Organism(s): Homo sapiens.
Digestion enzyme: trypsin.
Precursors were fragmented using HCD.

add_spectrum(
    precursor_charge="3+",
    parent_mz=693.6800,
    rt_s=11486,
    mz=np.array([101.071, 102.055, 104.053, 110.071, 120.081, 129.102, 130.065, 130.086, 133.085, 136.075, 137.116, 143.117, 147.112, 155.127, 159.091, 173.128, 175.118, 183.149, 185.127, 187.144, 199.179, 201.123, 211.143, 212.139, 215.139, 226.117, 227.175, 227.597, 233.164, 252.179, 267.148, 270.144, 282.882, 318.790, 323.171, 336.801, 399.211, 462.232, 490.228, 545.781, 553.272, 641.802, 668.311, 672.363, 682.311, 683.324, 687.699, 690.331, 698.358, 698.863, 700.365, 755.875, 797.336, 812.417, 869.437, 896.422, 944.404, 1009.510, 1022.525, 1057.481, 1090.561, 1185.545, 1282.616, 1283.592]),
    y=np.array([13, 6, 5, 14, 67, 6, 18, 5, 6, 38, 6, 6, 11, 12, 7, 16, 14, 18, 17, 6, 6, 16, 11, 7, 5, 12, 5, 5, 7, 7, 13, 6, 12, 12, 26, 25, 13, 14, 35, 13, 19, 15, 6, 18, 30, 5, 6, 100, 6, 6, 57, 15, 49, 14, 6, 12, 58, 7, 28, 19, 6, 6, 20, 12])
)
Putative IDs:
  PATGYPLPPQIFN(deam)ESQYR (0.99)
Modified residues: deamidation on N13
Calculated mass: 2078.0109 Da
Precursor mass error: +3.5 ppm
Protein's organism: Homo sapiens
Residues the ladder does not order: P1-T3, G4-Y5, P6-L7, S15-Y17
Peak assignments: 101.071 immonium Q, 102.055 immonium E, 120.081 immonium F, 136.075 immonium Y, 175.118 y1, 183.149 int(PL-CO), 211.143 int(PL), 226.117 int(PQ), 270.144 b3, 323.171 int(PPQ), 462.232 a5, 490.228 b5, 553.272 y4, 641.802 y10++, 682.311 y5, 690.331 y11++, 700.365 b7, 797.336 y6, 896.422 y15-H2O++, 944.404 y7, 1022.525 b10, 1057.481 y8, 1185.545 y9, 1282.616 y10